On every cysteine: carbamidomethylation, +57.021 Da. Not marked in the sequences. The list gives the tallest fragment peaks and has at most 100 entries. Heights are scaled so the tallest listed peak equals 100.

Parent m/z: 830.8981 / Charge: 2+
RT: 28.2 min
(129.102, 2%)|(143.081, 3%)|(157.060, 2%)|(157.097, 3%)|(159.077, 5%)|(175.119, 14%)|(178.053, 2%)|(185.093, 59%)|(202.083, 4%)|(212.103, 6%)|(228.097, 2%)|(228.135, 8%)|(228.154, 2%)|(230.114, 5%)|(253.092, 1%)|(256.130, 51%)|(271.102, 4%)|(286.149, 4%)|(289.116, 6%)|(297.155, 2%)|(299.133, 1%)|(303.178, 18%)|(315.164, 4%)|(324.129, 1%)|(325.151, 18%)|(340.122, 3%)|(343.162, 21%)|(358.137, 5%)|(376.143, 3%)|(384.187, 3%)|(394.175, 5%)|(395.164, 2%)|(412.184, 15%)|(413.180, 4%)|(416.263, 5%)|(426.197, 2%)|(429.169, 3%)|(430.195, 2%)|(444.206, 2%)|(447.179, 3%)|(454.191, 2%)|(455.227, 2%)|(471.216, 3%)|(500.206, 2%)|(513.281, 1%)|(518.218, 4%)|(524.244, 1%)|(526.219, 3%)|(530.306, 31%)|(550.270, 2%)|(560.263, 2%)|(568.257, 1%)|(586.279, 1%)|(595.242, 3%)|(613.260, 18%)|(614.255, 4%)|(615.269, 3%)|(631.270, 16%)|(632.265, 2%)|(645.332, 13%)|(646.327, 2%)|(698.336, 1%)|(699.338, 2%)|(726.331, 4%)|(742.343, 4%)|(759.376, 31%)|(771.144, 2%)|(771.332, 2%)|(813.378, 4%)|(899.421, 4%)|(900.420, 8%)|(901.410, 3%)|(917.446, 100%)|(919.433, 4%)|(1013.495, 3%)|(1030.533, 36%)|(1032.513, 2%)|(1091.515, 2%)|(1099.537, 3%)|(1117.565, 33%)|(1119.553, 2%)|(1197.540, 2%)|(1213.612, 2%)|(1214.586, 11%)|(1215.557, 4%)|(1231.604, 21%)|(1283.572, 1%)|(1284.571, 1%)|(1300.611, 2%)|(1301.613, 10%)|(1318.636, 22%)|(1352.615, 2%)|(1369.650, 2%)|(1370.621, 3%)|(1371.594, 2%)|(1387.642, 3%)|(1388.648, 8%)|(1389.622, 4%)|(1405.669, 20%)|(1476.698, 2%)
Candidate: [+42.0106]-AAASSNSLSANDNIQR
Assignment confidence: near certain, 99%
Chemical formula: C65H109N23O28
Monoisotopic mass: 1659.7812 Da
Share of listed intensity explained: 81%
Bonds covered: 13 of 15
From protein: Large ribosomal subunit protein uL30m (FUG_LOCUS356002, A0A2H3FLR4)
Location: 2-17
Taxon: Gibberella zeae
Neutral mass: 1659.782 Da
Marked peaks: 143.081 internal-AA, 157.097 a2, 159.077 internal-AS, 175.119 y1, 185.093 b2, 202.083 internal-SN, 212.103 internal-AAS-H2O, 228.135 a3, 230.114 internal-AAS, 256.130 b3, 271.102 internal-SSN-H2O, 286.149 y2-NH3, 289.116 internal-SSN, 303.178 y2, 325.151 b4-H2O, 343.162 b4, 412.184 b5-H2O, 416.263 y3, 430.195 b5, 513.281 y4-NH3, 530.306 y4, 613.260 b7-H2O, 631.270 b7, 645.332 y5, 742.343 y6-NH3, 759.376 y6, 813.378 b9-H2O, 900.420 y8-NH3, 917.446 y8, 1013.495 y9-NH3, 1030.533 y9, 1117.565 y10, 1214.586 y11-NH3, 1231.604 y11, 1301.613 y12-NH3, 1318.636 y12, 1388.648 y13-NH3, 1405.669 y13, 1476.698 y14

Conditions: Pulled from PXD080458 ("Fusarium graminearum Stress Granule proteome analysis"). The sample was obtained from Fusarium graminearum. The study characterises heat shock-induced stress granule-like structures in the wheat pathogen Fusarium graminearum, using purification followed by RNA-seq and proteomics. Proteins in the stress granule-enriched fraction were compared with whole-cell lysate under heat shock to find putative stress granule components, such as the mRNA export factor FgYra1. Proteins were cut into peptides with trypsin. MS instrument: Q Exactive.